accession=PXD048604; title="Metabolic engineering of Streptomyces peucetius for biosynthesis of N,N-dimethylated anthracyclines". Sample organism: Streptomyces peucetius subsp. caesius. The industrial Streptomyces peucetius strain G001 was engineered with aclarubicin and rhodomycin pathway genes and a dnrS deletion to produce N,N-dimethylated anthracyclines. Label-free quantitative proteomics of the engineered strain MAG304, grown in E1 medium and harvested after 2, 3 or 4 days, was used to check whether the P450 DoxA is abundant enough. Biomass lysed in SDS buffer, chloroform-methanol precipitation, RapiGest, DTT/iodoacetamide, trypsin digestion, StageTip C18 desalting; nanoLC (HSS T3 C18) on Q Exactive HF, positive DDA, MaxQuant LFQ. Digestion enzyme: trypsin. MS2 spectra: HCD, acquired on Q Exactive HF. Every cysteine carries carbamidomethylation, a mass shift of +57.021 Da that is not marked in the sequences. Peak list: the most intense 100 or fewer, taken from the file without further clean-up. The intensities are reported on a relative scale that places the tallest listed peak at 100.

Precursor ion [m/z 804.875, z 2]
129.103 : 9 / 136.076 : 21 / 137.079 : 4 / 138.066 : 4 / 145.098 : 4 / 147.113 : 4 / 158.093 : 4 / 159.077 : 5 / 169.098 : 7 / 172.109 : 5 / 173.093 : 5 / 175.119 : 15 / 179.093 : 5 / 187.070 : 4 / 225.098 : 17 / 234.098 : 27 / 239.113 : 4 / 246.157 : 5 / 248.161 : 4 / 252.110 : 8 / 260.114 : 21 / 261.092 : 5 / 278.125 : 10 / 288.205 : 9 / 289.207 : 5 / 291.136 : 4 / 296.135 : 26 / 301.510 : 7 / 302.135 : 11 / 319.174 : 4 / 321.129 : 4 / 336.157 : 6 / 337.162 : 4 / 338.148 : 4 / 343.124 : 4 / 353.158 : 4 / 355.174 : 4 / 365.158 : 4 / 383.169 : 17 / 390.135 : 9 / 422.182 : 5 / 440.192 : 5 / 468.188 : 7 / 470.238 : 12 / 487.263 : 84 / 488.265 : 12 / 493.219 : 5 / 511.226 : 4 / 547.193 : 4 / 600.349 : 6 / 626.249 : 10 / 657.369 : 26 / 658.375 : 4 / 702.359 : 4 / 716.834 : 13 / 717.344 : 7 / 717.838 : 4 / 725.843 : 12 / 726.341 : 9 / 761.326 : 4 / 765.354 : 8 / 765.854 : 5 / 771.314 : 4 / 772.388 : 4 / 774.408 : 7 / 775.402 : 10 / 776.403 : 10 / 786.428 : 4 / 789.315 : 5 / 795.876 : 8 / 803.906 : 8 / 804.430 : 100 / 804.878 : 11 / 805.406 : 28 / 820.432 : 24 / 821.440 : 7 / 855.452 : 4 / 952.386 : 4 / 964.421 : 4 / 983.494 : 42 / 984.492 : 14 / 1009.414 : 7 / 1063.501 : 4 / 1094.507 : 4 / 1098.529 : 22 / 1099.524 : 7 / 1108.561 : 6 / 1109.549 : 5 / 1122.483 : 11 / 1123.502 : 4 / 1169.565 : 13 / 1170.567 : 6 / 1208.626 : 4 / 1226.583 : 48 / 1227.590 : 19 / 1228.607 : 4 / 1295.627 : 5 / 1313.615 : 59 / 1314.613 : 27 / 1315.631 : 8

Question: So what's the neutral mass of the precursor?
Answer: 1607.735 Da, from (m/z − 1.00728) × 2.

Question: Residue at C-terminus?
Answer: Arginine (R)

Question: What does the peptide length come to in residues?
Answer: Residue count: 16.

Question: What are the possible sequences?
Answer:
#1 GTHSGADYYGIPASGR (0.99)

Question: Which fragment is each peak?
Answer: y5 at 487.263, y13 at 1313.615, y12 at 1226.583, y9 at 983.494, y13 isotope at 1314.613, b3 at 296.135, y7 at 657.369, y8 at 820.432, y10 at 1098.529, immonium Y at 136.076, y12 isotope at 1227.590, int. HS at 225.098, b4 at 383.169, y1 at 175.119, y9 isotope at 984.492, y14-H2O++ at 716.834, y11 at 1169.565, y5-NH3 at 470.238, y14++ at 725.843, y5 isotope at 488.265, precursor++ at 804.878, b11 at 1122.483, b7 at 626.249, b3-H2O at 278.125, y14++ isotope at 726.341, precursor-H2O++ at 795.876, int. PA at 169.098, y8 isotope at 821.440, b10 at 1009.414, y10 isotope at 1099.524, y11 isotope at 1170.567, y6 at 600.349, y13-H2O at 1295.627, b5-H2O at 422.182, b5 at 440.192, b6-H2O at 493.219, b8 at 789.315, b2 at 159.077, int. HSGA at 353.158, y1-NH3 at 158.093, b4-H2O at 365.158, b6 at 511.226, y3 at 319.174, a4 at 355.174, b9 at 952.386, int. AD at 187.070, y7 isotope at 658.375, a8 at 761.326, b8-H2O at 771.314, immonium Y isotope at 137.079, int. TH at 239.113

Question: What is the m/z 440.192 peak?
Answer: m/z 440.192 represents b5, namely the first 5 residues (GTHSG), charge 1+.

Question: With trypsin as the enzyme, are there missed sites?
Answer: The peptide contains none.

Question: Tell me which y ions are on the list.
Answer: y1, y3, y5, y6, y7, y8, y9, y10, y11, y12, y13 and y14.

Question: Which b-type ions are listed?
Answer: b2, b3, b4, b5, b6, b7, b8, b9, b10 and b11.